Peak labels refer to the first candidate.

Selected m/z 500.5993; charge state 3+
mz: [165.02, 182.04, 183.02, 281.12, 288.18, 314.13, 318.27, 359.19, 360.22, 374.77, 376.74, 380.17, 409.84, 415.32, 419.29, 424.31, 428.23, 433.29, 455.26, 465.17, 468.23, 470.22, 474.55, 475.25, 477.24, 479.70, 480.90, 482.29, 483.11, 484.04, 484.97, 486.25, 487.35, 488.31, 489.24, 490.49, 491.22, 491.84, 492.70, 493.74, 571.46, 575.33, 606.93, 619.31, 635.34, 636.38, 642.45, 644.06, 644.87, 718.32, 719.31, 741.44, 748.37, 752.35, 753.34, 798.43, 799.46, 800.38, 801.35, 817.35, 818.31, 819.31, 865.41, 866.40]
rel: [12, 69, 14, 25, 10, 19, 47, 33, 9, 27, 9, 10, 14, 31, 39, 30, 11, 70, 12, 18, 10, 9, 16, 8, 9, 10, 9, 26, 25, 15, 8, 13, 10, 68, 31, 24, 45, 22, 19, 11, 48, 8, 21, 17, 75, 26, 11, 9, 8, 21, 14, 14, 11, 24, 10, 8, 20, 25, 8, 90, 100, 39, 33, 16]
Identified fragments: 288.18: y2+ +LR, 359.19: y3+ +A, 488.31: y4+ +E, 635.34: y5+ +F, 318.27: y5++, 748.37: y6+ +L, 374.77: y6++, 642.45: y11++, 752.35: b7+, 376.74: b7++, 865.41: b8+ +L, 433.29: b8++, 571.46: b10++ +FE, 606.93: b11++ +A, 470.22: y4-H2O+, 424.31: b8-H2O++, 360.22: y3+ isotope, 636.38: y5+ isotope, 753.34: b7+ isotope, 866.40: b8+ isotope
Sequence: SEGHEVLLFEALR - almost certain, 99%
Calculated monoisotopic mass: 1498.7780 Da
Error: -1.3 ppm
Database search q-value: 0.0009
Observed mass: 1498.776 Da

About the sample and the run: Protein digestion was performed with trypsin. Spectra were acquired by CID fragmentation. Expect fragment mass errors of up to 0.5 m/z.